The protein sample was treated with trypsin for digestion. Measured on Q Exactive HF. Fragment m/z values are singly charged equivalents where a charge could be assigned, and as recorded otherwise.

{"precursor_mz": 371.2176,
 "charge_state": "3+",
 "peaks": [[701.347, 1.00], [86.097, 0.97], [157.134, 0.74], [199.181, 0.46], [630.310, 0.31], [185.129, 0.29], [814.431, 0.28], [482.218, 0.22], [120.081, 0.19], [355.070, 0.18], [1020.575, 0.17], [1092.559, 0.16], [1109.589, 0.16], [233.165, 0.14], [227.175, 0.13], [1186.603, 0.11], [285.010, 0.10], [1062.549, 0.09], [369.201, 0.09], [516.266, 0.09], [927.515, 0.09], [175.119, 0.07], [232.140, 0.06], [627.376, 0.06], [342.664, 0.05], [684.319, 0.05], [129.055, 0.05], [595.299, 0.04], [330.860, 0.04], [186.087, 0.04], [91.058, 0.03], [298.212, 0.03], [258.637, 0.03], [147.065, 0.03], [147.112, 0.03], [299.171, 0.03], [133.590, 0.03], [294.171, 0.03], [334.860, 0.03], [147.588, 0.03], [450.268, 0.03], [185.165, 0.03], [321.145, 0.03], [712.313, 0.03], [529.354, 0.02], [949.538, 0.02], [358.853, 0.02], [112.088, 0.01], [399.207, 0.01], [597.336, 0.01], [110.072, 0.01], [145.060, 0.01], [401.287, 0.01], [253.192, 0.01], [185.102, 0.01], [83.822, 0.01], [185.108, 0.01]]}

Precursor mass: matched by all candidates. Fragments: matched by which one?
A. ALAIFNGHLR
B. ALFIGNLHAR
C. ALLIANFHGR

Answer: C, ALLIANFHGR. In terms of matched b and y ions, the counts are 3 for A, 3 for B and 12 for C.

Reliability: high
Assigned peaks:
y6 701.347
imm. L/I 86.097
a2 157.134
internal LL-CO 199.181
y5 630.310
b2 185.129
y7 814.431
imm. F 120.081
internal LL 227.175
y3 369.201
y4 516.266
y8 927.515
y1 175.119
y2 232.140
y6-NH3 2+ 342.664
y6-NH3 684.319
internal AN 186.087
b3 298.212
y4 2+ 258.637
internal IAN 299.171
imm. R-NH3 112.088
y7-NH3 2+ 399.207
imm. H 110.072
y3 2+ 185.102